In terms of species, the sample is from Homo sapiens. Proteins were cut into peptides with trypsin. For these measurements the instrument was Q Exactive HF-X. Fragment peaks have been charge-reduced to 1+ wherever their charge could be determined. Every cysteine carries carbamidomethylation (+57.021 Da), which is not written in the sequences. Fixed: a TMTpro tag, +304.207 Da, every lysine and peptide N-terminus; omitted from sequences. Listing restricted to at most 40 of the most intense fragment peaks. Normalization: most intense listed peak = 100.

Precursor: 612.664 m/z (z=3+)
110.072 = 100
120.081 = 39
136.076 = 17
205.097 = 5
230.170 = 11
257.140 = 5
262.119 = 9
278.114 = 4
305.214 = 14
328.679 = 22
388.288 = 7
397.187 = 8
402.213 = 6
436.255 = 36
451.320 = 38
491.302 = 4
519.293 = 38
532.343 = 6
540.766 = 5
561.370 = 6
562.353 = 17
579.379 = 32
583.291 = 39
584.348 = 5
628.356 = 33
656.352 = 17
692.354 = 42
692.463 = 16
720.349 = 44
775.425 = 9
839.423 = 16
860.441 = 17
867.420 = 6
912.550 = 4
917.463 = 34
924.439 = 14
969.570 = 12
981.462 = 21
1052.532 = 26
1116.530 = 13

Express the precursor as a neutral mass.
Result 1834.970 Da; calc: (m/z − 1.00728) × 3.

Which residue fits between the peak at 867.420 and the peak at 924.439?
The gap comes to 57.019. The residue that fits is glycine (G), residue mass 57.021.

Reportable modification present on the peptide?
Yes, record oxidation on M2.

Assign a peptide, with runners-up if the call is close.
  MM(+15.99)HFGGYIQK - 98%

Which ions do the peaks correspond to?
* 110.07 = imm(H)
* 120.08 = imm(F)
* 136.08 = imm(Y)
* 205.10 = FG internal
* 262.12 = FGG internal
* 278.11 = GGY internal
* 305.21 = whole tag
* 436.26 = b1+
* 451.32 = y1+
* 519.29 = b2-CH4SO+
* 561.37 = y2-H2O+
* 562.35 = y2-NH3+
* 579.38 = y2+
* 583.29 = b2+
* 656.35 = b3-CH4SO+
* 692.35 = a3+
* 692.46 = y3+
* 720.35 = b3+
* 839.42 = a4+
* 860.44 = b5-CH4SO+
* 867.42 = b4+
* 912.55 = y5+
* 917.46 = b6-CH4SO+
* 924.44 = b5+
* 969.57 = y6+
* 981.46 = b6+